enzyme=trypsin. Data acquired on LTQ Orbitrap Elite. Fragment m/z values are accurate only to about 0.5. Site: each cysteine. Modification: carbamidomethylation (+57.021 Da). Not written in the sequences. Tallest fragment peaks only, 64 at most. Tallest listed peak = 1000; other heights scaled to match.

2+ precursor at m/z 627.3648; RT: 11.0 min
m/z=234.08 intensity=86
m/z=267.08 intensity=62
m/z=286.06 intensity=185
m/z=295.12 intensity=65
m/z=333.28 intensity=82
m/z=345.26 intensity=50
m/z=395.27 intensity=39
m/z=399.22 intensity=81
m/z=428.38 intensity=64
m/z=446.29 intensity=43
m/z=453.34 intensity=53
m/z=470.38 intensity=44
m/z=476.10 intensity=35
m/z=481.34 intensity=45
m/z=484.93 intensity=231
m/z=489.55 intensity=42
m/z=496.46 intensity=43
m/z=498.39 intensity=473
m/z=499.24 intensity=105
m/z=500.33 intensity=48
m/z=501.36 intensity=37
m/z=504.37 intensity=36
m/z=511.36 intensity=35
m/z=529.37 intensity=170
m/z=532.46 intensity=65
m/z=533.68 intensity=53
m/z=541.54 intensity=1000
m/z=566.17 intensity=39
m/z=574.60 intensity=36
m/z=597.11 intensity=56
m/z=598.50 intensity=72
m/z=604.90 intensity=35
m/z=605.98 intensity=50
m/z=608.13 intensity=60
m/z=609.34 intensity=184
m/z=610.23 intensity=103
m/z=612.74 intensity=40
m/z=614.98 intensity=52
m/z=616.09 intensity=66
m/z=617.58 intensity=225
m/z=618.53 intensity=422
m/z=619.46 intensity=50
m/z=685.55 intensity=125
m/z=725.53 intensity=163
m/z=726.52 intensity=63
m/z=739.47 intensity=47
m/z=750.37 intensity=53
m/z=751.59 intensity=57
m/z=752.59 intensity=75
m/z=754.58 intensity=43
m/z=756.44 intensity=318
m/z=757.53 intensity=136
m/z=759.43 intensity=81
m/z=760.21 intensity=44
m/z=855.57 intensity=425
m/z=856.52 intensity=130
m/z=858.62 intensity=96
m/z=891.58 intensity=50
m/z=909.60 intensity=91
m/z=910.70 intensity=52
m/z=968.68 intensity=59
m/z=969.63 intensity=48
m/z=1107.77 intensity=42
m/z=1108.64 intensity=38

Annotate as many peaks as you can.
b3: 286.06
y3: 345.26
b4: 399.22
y8++: 428.38
a5: 470.38
y9++: 484.93
b5: 498.39
b5 isotope: 499.24
y5-H2O: 511.36
y5: 529.37
y10++: 541.54
precursor-H2O++: 618.53
y6: 685.55
b7: 725.53
b7 isotope: 726.52
y7-NH3: 739.47
y7: 756.44
y7 isotope: 757.53
y8: 855.57
y8 isotope: 856.52
b9-H2O: 891.58
b9: 909.60
b9 isotope: 910.70
y9: 968.68
b11: 1107.77
b11 isotope: 1108.64

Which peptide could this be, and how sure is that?
GDIIVARPSPTK
Chance of being right: 0.99

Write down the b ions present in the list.
b3, b4, b5, b7, b9 and b11.

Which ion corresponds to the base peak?
The signal at m/z 541.54 is annotated y10++: the last 10 residues (IIVARPSPTK), charge 2+.

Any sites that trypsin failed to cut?
There are none.

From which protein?
Pseudouridylate synthase RPUSD4, mitochondrial (Tb09.160.2000, Q38FJ3), residues 271 to 282.